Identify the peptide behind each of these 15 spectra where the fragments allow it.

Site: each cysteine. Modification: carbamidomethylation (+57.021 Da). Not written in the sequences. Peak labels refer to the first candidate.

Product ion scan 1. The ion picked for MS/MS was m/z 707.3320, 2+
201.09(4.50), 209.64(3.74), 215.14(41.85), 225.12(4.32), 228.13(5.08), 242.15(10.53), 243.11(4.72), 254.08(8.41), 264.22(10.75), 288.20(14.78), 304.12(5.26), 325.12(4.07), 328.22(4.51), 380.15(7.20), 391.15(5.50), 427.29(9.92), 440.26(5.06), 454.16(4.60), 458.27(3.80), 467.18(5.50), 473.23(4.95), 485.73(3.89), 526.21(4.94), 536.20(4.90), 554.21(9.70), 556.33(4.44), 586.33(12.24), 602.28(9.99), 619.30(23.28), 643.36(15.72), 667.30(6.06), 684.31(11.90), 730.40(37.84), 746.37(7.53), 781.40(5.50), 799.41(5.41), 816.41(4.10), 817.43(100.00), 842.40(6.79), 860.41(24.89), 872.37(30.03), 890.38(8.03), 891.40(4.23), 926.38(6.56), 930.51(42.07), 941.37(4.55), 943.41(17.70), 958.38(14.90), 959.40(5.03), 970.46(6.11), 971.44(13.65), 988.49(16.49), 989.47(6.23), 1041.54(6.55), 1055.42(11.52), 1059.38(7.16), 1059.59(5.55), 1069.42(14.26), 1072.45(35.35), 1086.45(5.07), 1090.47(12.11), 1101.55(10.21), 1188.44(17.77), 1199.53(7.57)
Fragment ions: 288.20 = y2 +IR | 684.31 = y6 | 958.38 = y8 +NC | 1086.45 = y9 +Q | 1199.53 = y10 +I | 215.14 = b2 +TL | 328.22 = b3 +I | 458.27 = y4-H3PO4 | 586.33 = y6-H3PO4 | 746.37 = y7-H3PO4 | 860.41 = y8-H3PO4 | 1069.42 = y9-NH3 | 1101.55 = y10-H3PO4
Match: TLIQNCGAST(+79.97)IR
ID confidence: 50%
Close rivals: TLIQNCGAS(+79.97)TIR (45%)
The fragments leave the site open.

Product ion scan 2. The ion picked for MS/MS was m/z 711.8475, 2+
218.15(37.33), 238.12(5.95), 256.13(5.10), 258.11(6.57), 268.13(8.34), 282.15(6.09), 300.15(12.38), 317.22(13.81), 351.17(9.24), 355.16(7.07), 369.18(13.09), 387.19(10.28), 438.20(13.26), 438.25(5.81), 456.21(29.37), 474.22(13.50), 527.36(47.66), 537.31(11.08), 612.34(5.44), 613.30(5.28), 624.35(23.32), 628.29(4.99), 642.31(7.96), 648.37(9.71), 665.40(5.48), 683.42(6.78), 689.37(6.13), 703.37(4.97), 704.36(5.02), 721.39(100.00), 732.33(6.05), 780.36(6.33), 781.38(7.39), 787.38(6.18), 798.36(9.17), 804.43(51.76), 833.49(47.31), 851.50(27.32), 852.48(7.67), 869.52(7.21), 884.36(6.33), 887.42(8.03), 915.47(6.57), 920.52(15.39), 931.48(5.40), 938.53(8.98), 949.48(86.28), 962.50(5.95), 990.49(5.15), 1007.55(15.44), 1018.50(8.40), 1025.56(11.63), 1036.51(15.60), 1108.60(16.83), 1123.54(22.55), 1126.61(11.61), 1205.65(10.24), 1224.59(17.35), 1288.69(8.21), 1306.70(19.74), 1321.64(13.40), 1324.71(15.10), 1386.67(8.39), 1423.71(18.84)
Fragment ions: 218.15 = y2 +AK | 317.22 = y3 +V | 527.36 = y5 +PL | 781.38 = y7 +SS(+79.97) | 949.48 = y9 +PA | 1036.51 = y10 +S | 1123.54 = y11 +S | 1224.59 = y12 +T | 1321.64 = y13 +P | 300.15 = b3 +TPT | 387.19 = b4 +S | 474.22 = b5 +S | 642.31 = b7 +PA | 683.42 = y7-H3PO4 | 851.50 = y9-H3PO4 | 938.53 = y10-H3PO4 | 1018.50 = y10-H2O | 1025.56 = y11-H3PO4 | 1126.61 = y12-H3PO4 | 612.34 = y13-H3PO4++ | 282.15 = b3-H2O | 369.18 = b4-H2O | 456.21 = b5-H2O | 798.36 = b9-H3PO4 | 238.12 = int(SPA-H2O) | 256.13 = int(SPA)
Match: TPTSSPASS(+79.97)PLVAK
ID confidence: 60%
Close rivals: TPTSSPAS(+79.97)SPLVAK (35%)
The fragments leave the site open.

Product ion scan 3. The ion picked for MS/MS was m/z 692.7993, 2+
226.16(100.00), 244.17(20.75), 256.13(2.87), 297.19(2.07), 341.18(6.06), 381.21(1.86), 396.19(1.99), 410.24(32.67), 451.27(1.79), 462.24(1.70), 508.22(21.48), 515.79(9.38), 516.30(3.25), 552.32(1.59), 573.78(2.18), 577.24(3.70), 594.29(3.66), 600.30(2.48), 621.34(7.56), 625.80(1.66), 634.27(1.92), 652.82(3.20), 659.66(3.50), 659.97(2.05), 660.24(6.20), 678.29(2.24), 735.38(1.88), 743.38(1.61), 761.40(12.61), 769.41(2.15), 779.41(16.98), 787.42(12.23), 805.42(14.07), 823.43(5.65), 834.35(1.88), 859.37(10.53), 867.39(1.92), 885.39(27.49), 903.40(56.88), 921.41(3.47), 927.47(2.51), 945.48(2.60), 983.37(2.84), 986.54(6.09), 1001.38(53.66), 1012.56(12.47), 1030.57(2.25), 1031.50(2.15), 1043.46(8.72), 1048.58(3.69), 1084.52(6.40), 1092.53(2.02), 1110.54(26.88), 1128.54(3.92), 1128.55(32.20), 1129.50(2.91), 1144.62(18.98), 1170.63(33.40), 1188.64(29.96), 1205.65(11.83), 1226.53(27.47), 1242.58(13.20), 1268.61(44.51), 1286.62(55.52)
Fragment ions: 244.17 = y2 +PK | 983.37 = b8 | 226.16 = y2-H2O | 297.19 = y3-H2O | 621.34 = y6-NH3 | 600.30 = y11-H2O++ | 885.39 = b8-H3PO4 | 1043.46 = b10-H3PO4
Match: S(+79.97)IEAS(+79.97)VHVSAPK
ID confidence: 50%
Close rivals: S(+79.97)IEASVHVS(+79.97)APK (5%); something else (45%)
The fragments leave the site open.

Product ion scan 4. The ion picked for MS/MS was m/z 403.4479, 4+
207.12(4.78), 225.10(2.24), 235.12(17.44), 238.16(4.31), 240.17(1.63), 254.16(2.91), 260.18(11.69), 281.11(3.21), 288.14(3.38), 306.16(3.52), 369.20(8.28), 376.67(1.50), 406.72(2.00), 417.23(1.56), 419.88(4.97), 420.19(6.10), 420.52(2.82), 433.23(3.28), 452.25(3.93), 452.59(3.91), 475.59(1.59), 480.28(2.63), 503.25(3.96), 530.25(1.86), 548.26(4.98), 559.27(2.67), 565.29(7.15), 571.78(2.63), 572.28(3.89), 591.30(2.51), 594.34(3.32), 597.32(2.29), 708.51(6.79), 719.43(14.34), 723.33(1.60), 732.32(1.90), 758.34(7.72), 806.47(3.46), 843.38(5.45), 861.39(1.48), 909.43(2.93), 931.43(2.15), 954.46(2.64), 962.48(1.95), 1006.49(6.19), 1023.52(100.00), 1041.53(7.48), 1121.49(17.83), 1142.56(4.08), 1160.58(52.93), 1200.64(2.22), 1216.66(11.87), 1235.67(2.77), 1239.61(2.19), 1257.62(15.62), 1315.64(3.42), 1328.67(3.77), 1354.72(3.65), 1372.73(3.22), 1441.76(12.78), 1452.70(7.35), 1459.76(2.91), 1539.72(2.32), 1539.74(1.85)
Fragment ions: 719.43 = y6 | 806.47 = y7 +S | 565.29 = y9++ +S(+79.97)R | 1315.64 = y10 +W | 1452.70 = y11 +H | 1539.74 = y12 +S | 254.16 = y2-H2O | 1354.72 = y11-H3PO4 | 1441.76 = y12-H3PO4
Match: ASHWS(+79.97)RSPPRPPR
ID confidence: 50%
Close rivals: ASHWSRS(+79.97)PPRPPR (30%); AS(+79.97)HWSRSPPRPPR (10%)
The fragments leave the site open.

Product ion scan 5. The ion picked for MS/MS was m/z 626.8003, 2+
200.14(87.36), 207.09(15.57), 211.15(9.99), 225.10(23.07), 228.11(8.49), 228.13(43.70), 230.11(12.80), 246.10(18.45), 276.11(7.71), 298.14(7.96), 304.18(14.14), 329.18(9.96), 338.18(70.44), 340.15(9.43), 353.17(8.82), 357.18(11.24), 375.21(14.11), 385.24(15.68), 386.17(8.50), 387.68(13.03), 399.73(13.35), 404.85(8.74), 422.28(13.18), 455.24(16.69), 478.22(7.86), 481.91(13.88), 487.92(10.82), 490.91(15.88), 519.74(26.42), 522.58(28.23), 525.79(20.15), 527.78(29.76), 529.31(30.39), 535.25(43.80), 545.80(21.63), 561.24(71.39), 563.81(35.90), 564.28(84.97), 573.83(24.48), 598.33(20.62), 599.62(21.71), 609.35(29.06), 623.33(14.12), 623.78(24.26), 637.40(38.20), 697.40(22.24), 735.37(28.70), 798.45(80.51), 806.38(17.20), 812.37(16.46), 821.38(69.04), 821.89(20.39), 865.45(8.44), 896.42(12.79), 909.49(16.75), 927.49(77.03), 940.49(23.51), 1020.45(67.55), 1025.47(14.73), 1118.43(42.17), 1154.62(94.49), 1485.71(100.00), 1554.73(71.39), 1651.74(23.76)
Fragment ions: 529.31 = y4 | 896.42 = y7 +TVS(+79.97) | 1025.47 = y8 +E | 228.13 = b2 +NL | 357.18 = b3 +E | 598.33 = y5-H3PO4 | 697.40 = y6-H3PO4 | 798.45 = y7-H3PO4 | 399.73 = y7-H3PO4++ | 927.49 = y8-H3PO4 | 340.15 = b3-NH3 | 200.14 = a2 | 329.18 = a3
Match: NLETVS(+79.97)PERK
ID confidence: 99%
Formula: C49H86N15O21P | Theoretical neutral mass: 1251.5860 Da | Cleavages seen: 3 of 9 | Order taken from the database: N1-L2, T4-S6, P7-K10

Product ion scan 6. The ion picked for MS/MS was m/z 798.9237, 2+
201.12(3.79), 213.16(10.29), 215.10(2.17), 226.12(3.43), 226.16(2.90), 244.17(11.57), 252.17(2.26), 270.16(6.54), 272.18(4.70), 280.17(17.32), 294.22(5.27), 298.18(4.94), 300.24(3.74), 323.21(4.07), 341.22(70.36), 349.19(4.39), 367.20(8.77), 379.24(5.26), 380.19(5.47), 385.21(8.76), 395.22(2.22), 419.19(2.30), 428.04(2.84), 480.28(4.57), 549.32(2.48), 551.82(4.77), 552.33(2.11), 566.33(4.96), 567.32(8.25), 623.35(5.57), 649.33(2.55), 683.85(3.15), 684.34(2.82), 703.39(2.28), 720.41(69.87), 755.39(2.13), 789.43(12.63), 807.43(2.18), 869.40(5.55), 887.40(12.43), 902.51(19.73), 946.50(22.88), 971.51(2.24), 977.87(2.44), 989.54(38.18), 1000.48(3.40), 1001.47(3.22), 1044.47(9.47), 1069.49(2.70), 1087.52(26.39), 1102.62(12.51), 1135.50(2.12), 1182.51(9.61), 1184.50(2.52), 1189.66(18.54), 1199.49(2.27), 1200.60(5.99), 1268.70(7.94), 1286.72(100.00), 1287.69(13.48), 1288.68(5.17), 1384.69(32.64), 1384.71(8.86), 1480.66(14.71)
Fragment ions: 244.17 = y2 +PK | 341.22 = y3 +P | 566.33 = y5 +PQ | 623.35 = y6 +G | 720.41 = y7 +P | 887.40 = y8 +S(+79.97) | 1000.48 = y9 +L | 1087.52 = y10 +S | 1200.60 = y11 +I | 1384.69 = y13 +PS | 213.16 = b2 +VL | 226.16 = y2-H2O | 323.21 = y3-H2O | 789.43 = y8-H3PO4 | 395.22 = y8-H3PO4++ | 902.51 = y9-H3PO4 | 989.54 = y10-H3PO4 | 1102.62 = y11-H3PO4 | 551.82 = y11-H3PO4++ | 1189.66 = y12-H3PO4 | 1286.72 = y13-H3PO4 | 379.24 = b4-H2O | 201.12 = int(SI) | 226.12 = int(PQ) | 280.17 = int(LPS-H2O) | 298.18 = int(LPS) | 380.19 = int(PGPQ) | 385.21 = int(PSIS)
Match: VLPSISLS(+79.97)PGPQPPK
ID confidence: 99%
Formula: C70H118N17O23P | Theoretical neutral mass: 1595.8324 Da | Cleavages seen: 10 of 14 | Order taken from the database: V1-L2, P3-S4, P11-Q12, P14-K15

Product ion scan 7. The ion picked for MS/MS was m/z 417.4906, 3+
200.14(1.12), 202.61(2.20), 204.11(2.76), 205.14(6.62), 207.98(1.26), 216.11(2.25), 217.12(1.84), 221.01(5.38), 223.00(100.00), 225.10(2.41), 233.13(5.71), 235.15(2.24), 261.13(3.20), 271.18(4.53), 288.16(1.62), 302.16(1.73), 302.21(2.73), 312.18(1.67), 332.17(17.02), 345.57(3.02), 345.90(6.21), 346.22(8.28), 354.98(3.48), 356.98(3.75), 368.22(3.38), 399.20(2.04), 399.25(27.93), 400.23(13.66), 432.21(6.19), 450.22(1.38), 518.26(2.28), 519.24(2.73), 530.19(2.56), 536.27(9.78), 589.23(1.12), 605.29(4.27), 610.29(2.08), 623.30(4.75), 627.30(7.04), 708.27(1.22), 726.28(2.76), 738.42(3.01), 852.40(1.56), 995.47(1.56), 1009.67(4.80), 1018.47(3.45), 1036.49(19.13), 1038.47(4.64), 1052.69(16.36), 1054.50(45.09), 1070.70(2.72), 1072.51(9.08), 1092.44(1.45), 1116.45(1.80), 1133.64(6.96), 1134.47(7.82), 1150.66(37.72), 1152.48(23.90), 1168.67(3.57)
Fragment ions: 312.18 = y2 +HR | 536.27 = y4 +HS | 623.30 = y5 +S | 518.26 = y4-H2O | 519.24 = y4-NH3 | 605.29 = y5-H2O | 530.19 = b4-H3PO4
Match: S(+79.97)RS(+79.97)HSHSHR
ID confidence: 65%
Close rivals: S(+79.97)RSHS(+79.97)HSHR (20%); SRS(+79.97)HS(+79.97)HSHR (5%)
The fragments leave the site open.

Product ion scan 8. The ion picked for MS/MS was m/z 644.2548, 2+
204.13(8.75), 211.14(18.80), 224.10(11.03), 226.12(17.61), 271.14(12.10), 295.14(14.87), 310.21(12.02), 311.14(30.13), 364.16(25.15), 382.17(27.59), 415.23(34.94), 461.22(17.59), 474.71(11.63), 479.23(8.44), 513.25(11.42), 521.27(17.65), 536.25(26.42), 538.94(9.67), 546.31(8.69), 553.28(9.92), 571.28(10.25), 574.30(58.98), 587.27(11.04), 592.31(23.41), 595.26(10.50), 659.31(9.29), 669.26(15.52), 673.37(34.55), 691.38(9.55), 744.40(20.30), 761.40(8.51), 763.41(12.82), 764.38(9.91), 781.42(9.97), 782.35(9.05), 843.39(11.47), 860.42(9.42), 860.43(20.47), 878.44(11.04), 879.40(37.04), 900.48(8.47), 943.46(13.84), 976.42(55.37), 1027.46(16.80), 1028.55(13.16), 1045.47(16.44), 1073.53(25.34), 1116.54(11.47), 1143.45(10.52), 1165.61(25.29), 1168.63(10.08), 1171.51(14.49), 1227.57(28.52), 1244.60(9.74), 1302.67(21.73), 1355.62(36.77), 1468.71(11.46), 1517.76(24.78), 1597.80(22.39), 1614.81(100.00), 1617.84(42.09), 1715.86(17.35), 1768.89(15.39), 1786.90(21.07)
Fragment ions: 204.13 = y2 +GK | 415.23 = y4 +PN | 669.26 = y6 +SS(+79.97) | 782.35 = y7 +L | 879.40 = y8 +P | 1143.45 = y10 +PS(+79.97) | 571.28 = y6-H3PO4 | 781.42 = y8-H3PO4 | 474.71 = y9-H3PO4++ | 1045.47 = y10-H3PO4 | 224.10 = b3-H2O | 311.14 = b4-H3PO4 | 521.27 = b6-H3PO4 | 595.26 = p-H3PO4++
Match: SGPS(+79.97)PLSS(+79.97)PNGK
ID confidence: 85%
Close rivals: SGPS(+79.97)PLS(+79.97)SPNGK (15%)
The fragments leave the site open.
Formula: C47H80N14O24P2 | Theoretical neutral mass: 1286.4945 Da | Cleavages seen: 6 of 11 | Order taken from the database: S1-G2, P3-S4, S7-S8, P9-N10, G11-K12

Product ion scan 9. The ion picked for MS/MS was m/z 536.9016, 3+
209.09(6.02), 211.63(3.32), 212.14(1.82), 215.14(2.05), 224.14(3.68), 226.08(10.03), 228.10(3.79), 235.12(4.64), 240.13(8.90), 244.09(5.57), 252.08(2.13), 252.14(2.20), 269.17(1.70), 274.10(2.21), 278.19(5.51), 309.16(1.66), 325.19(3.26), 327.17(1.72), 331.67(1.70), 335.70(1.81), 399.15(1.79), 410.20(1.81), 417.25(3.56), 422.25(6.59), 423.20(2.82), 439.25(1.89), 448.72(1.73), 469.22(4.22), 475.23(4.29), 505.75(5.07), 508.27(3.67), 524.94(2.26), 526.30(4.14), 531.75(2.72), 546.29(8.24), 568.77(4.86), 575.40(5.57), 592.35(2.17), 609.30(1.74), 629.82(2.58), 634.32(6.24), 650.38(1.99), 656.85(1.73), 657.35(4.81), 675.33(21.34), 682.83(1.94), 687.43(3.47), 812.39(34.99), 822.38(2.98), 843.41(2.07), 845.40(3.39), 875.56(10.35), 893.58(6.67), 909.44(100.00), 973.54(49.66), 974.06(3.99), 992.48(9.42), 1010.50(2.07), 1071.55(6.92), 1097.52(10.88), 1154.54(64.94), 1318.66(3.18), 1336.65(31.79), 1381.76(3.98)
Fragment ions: 417.25 = y3 +LER | 546.29 = y4 +E | 675.33 = y5 +E | 812.39 = y6 +H | 909.44 = y7 +P | 1010.50 = y8 +T | 505.75 = y8++ | 1097.52 = y9 +S | 1154.54 = y10 +G | 634.32 = y11++ +L | 992.48 = y8-H2O | 568.77 = y10-H2O++ | 1336.65 = y12-H3PO4 | 244.09 = b3-H3PO4 | 235.12 = int(PH) | 423.20 = int(STPH)
Match: SSS(+79.97)LGSTPHEELER
ID confidence: 40%
Close rivals: SS(+79.97)SLGSTPHEELER (30%); S(+79.97)SSLGSTPHEELER (25%)
The fragments leave the site open.

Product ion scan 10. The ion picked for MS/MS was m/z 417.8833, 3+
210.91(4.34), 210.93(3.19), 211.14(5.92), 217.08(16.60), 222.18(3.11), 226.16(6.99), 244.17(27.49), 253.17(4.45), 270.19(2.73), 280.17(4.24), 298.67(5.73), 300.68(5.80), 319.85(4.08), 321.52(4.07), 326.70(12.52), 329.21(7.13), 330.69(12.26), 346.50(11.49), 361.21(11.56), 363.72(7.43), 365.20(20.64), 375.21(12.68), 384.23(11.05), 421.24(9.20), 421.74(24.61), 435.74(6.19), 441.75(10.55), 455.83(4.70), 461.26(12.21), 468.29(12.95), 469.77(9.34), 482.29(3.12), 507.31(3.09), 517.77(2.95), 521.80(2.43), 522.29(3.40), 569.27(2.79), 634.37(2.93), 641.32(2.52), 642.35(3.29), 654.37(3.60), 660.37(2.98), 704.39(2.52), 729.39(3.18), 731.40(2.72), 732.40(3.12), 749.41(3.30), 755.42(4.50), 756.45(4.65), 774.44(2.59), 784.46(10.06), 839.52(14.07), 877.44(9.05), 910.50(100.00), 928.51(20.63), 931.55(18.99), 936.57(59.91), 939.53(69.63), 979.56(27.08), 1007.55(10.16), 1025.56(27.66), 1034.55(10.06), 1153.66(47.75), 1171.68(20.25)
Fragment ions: 244.17 = y2 +PK | 270.19 = b2 +IR | 384.23 = b3 +N | 784.46 = b6 +PFR | 421.24 = b7++ +G | 226.16 = y2-H2O | 253.17 = b2-NH3 | 910.50 = b8-H3PO4 | 1007.55 = b9-H3PO4
Match: IRNPFRGS(+79.97)PK
ID confidence: 99%
Formula: C52H87N18O16P | Theoretical neutral mass: 1250.6285 Da | Cleavages seen: 5 of 9 | Order taken from the database: I1-R2, P4-R6, P9-K10

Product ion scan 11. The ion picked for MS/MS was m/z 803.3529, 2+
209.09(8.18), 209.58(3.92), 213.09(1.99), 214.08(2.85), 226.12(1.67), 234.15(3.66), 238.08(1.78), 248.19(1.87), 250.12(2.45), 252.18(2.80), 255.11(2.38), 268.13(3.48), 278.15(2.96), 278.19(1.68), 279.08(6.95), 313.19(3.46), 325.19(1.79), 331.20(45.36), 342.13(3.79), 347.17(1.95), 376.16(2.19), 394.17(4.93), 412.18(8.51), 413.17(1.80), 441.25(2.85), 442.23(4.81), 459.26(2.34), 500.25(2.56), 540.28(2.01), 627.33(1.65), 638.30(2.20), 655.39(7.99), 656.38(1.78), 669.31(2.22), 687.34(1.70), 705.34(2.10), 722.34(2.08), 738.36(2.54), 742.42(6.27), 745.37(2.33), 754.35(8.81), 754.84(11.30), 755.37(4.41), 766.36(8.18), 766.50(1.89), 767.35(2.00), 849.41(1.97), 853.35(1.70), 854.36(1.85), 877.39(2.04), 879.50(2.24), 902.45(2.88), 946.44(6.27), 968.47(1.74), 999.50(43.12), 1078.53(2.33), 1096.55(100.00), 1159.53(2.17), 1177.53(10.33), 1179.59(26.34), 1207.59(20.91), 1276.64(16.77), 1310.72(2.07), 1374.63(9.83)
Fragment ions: 234.15 = y2 +SK | 331.20 = y3 +P | 459.26 = y4 +Q | 655.39 = y6 +PV | 742.42 = y7 +S | 902.45 = y8 +C | 999.50 = y9 +P | 500.25 = y9++ | 1096.55 = y10 +P | 1374.63 = y12 +PT(+79.97) | 313.19 = y3-H2O | 441.25 = y4-H2O | 442.23 = y4-NH3 | 1078.53 = y10-H2O | 1179.59 = y11-H3PO4 | 1276.64 = y12-H3PO4 | 214.08 = b3-H2O | 412.18 = b5-H3PO4 | 853.35 = b9-H3PO4 | 1177.53 = b12-H3PO4 | 279.08 = int(PT(+79.97)) | 325.19 = int(PVQ) | 638.30 = int(PPCSPV) | 669.31 = int(PCSPVQ) | 854.36 = b9-H3PO4 13C
Match: GSSPT(+79.97)PPCSPVQPSK
ID confidence: 95%
Formula: C64H105N18O26PS | Theoretical neutral mass: 1604.6906 Da | Cleavages seen: 9 of 14 | Order taken from the database: G1-S3, P4-T5, P10-V11, S14-K15

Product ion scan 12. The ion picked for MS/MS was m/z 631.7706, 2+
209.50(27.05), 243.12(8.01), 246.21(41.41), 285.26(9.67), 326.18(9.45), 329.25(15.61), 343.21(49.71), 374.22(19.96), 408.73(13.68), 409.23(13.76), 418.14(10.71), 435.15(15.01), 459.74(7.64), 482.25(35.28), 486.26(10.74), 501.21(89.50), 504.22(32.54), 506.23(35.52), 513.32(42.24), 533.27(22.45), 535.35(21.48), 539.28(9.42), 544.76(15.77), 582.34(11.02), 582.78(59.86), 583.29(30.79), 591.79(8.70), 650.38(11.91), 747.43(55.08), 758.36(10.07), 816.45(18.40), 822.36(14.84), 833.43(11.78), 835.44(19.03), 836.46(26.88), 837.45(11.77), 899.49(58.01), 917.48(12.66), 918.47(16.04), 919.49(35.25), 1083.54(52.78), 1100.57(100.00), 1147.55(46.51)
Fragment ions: 343.21 = y3 +PAR | 513.32 = y5 +GL | 650.38 = y6 +H | 747.43 = y7 +P | 374.22 = y7++ | 326.18 = y3-NH3 | 816.45 = y8-H3PO4 | 408.73 = y8-H3PO4++ | 482.25 = y9-H3PO4++ | 418.14 = b4-H3PO4 | 822.36 = b8-H3PO4 | 582.78 = p-H3PO4++ | 409.23 = y8-H3PO4++ 13C
Match: SNM(+15.99)S(+79.97)PHGLPAR
ID confidence: 99%
Formula: C48H80N17O19PS | Theoretical neutral mass: 1261.5275 Da | Cleavages seen: 4 of 10 | Order taken from the database: S1-S4, G7-L8, P9-R11

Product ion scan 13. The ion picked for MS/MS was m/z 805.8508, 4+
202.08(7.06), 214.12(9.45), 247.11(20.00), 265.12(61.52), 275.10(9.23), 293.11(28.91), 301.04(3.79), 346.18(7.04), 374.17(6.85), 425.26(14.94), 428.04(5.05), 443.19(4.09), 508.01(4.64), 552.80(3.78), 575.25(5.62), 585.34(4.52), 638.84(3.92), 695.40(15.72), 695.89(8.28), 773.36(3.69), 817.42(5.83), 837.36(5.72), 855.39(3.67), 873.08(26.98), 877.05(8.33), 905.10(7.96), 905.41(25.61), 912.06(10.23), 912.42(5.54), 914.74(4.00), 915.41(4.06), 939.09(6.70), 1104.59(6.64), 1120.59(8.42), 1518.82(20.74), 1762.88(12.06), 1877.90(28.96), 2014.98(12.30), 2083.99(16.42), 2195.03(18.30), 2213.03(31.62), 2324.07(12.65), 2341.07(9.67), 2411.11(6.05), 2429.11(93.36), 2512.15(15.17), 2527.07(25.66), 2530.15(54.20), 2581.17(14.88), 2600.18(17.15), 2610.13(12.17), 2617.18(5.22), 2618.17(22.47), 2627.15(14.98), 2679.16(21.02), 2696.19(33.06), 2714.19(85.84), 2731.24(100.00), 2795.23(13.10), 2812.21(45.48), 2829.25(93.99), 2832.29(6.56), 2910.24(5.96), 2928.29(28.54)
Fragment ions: 425.26 = y3 +LHR | 1120.59 = y9 | 638.84 = y10++ +R | 695.40 = y11++ +I | 1518.82 = y12 +E | 817.42 = y13++ +D | 1762.88 = y14 +E | 1877.90 = y15 +D | 2014.98 = y16 +H | 2527.07 = y20 | 2829.25 = y23 +NST | 2928.29 = y24 +V | 293.11 = b2 +EY | 2083.99 = y17-H3PO4 | 2213.03 = y18-H3PO4 | 2429.11 = y20-H3PO4 | 2530.15 = y21-H3PO4 | 2610.13 = y21-H2O | 2617.18 = y22-H3PO4 | 2731.24 = y23-H3PO4 | 2812.21 = y23-NH3 | 2910.24 = y24-H2O | 275.10 = b2-H2O | 374.17 = b3-H2O | 575.25 = b5-H2O | 265.12 = a2 | 202.08 = int(NS) | 214.12 = int(VN)
Match: EYVNSTSEES(+79.97)HDEDEIRPVQQQDLHR
ID confidence: 60%
Close rivals: EYVNSTS(+79.97)EESHDEDEIRPVQQQDLHR (35%)
The fragments leave the site open.

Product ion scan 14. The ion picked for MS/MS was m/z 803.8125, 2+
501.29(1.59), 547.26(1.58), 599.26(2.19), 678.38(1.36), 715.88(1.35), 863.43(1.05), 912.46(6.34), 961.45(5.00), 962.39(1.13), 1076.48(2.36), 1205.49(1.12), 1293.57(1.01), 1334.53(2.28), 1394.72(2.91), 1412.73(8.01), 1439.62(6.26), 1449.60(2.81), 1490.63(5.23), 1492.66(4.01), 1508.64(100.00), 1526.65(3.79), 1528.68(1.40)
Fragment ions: 547.26 = y4 | 961.45 = y7 +REE | 1076.48 = y8 +D | 1439.62 = y11 +FSE | 962.39 = b8-H3PO4 | 1205.49 = b10-H3PO4 | 1334.53 = b11-H3PO4
Match: S(+79.97)FSEDREEGWER
ID confidence: 80%
Close rivals: SFS(+79.97)EDREEGWER (5%)
The fragments leave the site open.

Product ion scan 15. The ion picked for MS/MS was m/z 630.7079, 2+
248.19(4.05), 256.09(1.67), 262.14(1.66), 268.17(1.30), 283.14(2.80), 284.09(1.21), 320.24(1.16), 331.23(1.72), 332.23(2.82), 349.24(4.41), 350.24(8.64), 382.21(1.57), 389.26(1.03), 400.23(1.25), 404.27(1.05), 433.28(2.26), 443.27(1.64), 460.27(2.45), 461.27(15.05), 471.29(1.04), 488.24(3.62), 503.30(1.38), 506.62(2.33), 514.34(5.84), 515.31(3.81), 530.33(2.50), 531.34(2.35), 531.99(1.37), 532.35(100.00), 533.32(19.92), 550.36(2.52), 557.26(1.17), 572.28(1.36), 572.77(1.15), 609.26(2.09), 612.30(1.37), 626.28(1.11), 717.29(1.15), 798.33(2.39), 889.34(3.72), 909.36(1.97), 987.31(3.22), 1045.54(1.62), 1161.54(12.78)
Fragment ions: 262.14 = y2 +DK | 488.24 = y4 +PE | 987.31 = y8 | 557.26 = y5-H3PO4 | 717.29 = y6-H3PO4 | 889.34 = y8-H3PO4 | 256.09 = b3-H2O
Match: GSEGDCS(+79.97)PEDK
ID confidence: 90%
Formula: C44H70N13O26PS | Theoretical neutral mass: 1259.4013 Da | Cleavages seen: 3 of 10 | Order taken from the database: G1-E3, G4-S7, P8-E9, D10-K11

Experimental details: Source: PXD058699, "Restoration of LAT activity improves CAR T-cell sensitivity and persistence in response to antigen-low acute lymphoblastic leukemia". Sample: Homo sapiens. The peptides result from digestion with trypsin. The measurements were made on Q Exactive HF-X. Charge deconvolution was applied to those fragments whose charge was readable.